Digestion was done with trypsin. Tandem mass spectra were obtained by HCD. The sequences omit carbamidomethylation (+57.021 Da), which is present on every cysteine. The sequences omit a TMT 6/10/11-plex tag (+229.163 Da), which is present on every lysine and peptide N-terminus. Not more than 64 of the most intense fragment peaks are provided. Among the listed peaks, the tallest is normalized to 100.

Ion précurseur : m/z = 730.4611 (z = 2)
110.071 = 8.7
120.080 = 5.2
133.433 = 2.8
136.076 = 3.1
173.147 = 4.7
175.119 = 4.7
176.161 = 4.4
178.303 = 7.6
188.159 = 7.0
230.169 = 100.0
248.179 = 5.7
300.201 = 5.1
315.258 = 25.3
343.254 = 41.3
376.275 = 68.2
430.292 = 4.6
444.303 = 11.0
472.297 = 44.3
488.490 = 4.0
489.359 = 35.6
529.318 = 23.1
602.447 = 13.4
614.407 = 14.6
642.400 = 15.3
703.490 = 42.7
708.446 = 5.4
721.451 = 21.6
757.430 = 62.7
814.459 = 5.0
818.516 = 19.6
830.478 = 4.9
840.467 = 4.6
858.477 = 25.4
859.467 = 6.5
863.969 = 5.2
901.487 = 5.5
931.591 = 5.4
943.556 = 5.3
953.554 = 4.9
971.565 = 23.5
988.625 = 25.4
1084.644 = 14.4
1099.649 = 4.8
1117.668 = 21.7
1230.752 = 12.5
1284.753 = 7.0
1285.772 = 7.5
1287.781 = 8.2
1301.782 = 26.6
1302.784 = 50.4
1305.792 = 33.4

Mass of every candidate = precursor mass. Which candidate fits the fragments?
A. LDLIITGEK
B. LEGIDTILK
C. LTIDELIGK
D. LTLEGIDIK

Choice B (LEGIDTILK). In terms of matched b and y ions, the counts are 4 for A, 16 for B, 5 for C and 7 for D.

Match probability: 99%
Fragment matches: 230.169 tag ion | 315.258 a1 | 343.254 b1 | 376.275 y1 | 444.303 a2 | 472.297 b2 | 489.359 y2 | 529.318 b3 | 602.447 y3 | 614.407 a4 | 642.400 b4 | 703.490 y4 | 721.451 parent-H2O++ | 757.430 b5 | 818.516 y5 | 830.478 a6 | 840.467 b6-H2O | 858.477 b6 | 931.591 y6 | 953.554 b7-H2O | 971.565 b7 | 988.625 y7 | 1084.644 b8 | 1099.649 y8-H2O | 1117.668 y8